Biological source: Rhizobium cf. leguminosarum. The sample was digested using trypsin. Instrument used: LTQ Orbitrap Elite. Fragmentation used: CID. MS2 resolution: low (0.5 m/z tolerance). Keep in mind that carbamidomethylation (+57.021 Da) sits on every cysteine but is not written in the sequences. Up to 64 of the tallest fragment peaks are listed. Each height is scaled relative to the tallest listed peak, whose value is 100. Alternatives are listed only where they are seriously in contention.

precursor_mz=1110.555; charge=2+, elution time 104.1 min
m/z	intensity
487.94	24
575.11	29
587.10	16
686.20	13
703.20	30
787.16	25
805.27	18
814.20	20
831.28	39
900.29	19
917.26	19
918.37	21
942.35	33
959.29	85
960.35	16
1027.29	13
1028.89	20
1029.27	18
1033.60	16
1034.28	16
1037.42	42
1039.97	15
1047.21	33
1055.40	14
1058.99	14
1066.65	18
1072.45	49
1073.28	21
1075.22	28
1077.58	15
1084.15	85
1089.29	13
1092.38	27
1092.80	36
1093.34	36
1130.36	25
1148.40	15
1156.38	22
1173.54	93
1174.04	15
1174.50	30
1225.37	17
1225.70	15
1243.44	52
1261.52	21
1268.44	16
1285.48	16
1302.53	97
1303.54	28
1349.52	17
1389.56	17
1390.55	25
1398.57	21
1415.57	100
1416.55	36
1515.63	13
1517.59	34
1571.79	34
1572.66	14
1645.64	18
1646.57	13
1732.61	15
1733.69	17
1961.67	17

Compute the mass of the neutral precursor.
Neutral mass = 2 × (m/z − 1.00728) = 2219.095 Da.

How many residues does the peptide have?
Peptide length = 20 residues.

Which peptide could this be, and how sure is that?
AESVMMGVLETIQQQSNNIK
Probability: 0.99

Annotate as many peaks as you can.
575.11 -> y5 | 587.10 -> y10²⁺ | 686.20 -> y6-NH3 | 703.20 -> y6 | 787.16 -> b8-H2O | 805.27 -> b8 | 814.20 -> y7-NH3 | 831.28 -> y7 | 900.29 -> b9-H2O | 917.26 -> y16²⁺ | 918.37 -> b9 | 942.35 -> y8-NH3 | 959.29 -> y8 | 960.35 -> y8 iso1 | 1029.27 -> b10-H2O | 1047.21 -> b10 | 1055.40 -> y9-NH3 | 1072.45 -> y9 | 1073.28 -> y9 iso1 | 1075.22 -> y19²⁺ | 1130.36 -> b11-H2O | 1148.40 -> b11 | 1156.38 -> y10-NH3 | 1173.54 -> y10 | 1243.44 -> b12-H2O | 1261.52 -> b12 | 1285.48 -> y11-NH3 | 1302.53 -> y11 | 1303.54 -> y11 iso1 | 1389.56 -> b13 | 1398.57 -> y12-NH3 | 1415.57 -> y12 | 1416.55 -> y12 iso1 | 1517.59 -> b14 | 1571.79 -> y14 | 1572.66 -> y14 iso1 | 1645.64 -> b15 | 1646.57 -> b15 iso1 | 1732.61 -> b16 | 1733.69 -> b16 iso1

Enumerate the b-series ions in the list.
b8, b9, b10, b11, b12, b13, b14, b15 and b16.